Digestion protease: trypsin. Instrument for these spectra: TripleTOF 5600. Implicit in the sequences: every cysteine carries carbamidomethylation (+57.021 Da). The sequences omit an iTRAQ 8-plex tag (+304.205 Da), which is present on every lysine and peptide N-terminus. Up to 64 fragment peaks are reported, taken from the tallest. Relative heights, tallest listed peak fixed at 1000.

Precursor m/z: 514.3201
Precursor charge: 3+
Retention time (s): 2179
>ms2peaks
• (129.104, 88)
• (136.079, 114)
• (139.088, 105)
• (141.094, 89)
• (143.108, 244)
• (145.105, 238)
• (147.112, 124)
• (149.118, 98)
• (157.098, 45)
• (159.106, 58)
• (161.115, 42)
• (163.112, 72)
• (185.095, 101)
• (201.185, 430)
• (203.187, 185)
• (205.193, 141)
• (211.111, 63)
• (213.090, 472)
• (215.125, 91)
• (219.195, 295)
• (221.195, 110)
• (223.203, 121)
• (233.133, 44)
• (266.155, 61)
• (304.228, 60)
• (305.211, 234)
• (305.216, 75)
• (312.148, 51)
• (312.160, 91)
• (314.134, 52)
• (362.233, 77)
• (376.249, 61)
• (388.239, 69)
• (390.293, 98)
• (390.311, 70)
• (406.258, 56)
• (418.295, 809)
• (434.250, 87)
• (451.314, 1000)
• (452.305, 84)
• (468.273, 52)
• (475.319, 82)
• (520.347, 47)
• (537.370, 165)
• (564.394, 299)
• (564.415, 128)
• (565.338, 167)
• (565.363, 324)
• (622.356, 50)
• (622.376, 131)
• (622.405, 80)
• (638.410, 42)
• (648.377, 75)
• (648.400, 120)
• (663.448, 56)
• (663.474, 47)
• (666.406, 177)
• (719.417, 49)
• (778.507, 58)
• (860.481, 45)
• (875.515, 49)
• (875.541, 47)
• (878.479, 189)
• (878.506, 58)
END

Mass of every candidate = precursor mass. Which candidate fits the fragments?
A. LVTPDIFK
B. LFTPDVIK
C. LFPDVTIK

(B)
Counting the matched b and y ions gives 2 for A, 9 for B and 4 for C.

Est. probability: 99%
Assigned peaks:
305.211	tag ion
314.134	TPD internal
390.293	a1
418.295	b1
451.314	y1
537.370	a2
564.394	y2
565.363	b2
638.410	a3
648.400	b3-H2O
663.474	y3
666.406	b3
778.507	y4
860.481	b5-H2O
875.541	y5
878.506	b5